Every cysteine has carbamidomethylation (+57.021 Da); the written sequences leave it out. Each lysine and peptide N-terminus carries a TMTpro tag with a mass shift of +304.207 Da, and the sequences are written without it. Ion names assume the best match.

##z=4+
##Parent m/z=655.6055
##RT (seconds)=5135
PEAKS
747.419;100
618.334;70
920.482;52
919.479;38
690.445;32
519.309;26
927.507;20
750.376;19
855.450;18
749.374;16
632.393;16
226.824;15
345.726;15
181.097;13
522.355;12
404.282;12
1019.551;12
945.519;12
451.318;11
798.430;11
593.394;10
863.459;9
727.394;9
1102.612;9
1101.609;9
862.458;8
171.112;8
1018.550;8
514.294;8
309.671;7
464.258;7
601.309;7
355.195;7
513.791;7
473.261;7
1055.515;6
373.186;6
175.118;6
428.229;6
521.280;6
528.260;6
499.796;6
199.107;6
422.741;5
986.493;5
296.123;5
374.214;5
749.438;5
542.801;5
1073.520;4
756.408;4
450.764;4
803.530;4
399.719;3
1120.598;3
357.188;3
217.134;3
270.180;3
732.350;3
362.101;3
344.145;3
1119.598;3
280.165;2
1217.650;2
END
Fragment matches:
451.318	y1
522.355	y2
593.394	y3
690.445	y4
345.726	y4²⁺
803.530	y5
727.394	b4
798.430	b5
855.450	b6
986.493	b7
1073.520	b8
1055.515	b8-H2O
Best match: YSTAAGMSIGIDDMVIPAAK (confidence 99%)
Calculated monoisotopic mass: 2618.3945 Da
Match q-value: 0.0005
Organism: Bdellovibrio bacteriovorus
Residues the ladder does not order: Y1-A4, I9-V15
Looks chimeric with: VDIDPTVGLMPFQAR (3+), giving y1 175.118, y3 374.214, b2 519.309, y4 521.280, y5 618.334, b3 632.393, b4 747.419, y6 749.374, y7 862.458, y8 919.479, b6 945.519, y9 1018.550, b8 1101.609, y10 1119.598

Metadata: Origin (species): Bdellovibrio bacteriovorus HD100. The sample: strain: HD100 and K-12 MG1655; material: cell pellet; genotype: wild type; medium: Ca/HEPES buffer. The protease here was trypsin. MS/MS acquired on Orbitrap Fusion Lumos.